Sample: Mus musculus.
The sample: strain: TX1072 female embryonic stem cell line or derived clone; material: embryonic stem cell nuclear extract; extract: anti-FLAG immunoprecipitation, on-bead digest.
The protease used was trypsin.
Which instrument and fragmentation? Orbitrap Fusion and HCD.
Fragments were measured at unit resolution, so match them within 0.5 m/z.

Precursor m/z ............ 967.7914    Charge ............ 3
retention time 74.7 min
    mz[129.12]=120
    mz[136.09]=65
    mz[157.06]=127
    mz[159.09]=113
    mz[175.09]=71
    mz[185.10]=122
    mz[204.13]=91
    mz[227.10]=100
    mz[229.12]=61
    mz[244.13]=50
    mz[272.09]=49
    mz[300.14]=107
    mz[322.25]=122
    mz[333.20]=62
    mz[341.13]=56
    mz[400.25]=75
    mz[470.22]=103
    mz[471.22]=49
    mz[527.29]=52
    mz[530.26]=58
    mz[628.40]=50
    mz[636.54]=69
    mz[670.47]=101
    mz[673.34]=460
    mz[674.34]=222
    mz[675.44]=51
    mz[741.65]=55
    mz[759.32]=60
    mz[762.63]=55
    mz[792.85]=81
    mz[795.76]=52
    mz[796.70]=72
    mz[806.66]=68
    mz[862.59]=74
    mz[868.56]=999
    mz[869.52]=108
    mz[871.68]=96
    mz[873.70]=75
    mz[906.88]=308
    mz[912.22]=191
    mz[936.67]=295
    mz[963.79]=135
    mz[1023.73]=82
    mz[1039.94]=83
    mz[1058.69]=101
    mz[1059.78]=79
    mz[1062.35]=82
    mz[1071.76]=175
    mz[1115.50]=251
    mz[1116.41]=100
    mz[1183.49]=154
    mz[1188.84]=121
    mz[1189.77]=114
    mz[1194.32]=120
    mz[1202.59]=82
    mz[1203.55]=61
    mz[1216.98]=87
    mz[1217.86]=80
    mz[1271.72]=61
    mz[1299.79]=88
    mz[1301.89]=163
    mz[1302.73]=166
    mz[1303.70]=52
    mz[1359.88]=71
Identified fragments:
204.13: y2
333.20: y3
1202.59: y11
670.47: y12++
1188.84: y21++
1301.89: y23++
868.56: y23+++
906.88: y24+++
185.10: b2
300.14: b3
129.12: y1-H2O
157.06: a2
272.09: a3
673.34: y6 or b6
1058.69: b19++ or b10
1115.50: y20++ or b20++
159.09: imm(W)
1203.55: y11 M+1
Peptide matches:
* ALDPEFGTVKEEVFHDDDAIPGWEGK (90%)
Mods: none | Elemental formula: C131H189N31O44 | Theoretical neutral mass: 2900.3505 Da | Precursor mass error: +0.7 ppm | Bonds covered: 7 of 25 | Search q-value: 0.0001 | Organism: Mus musculus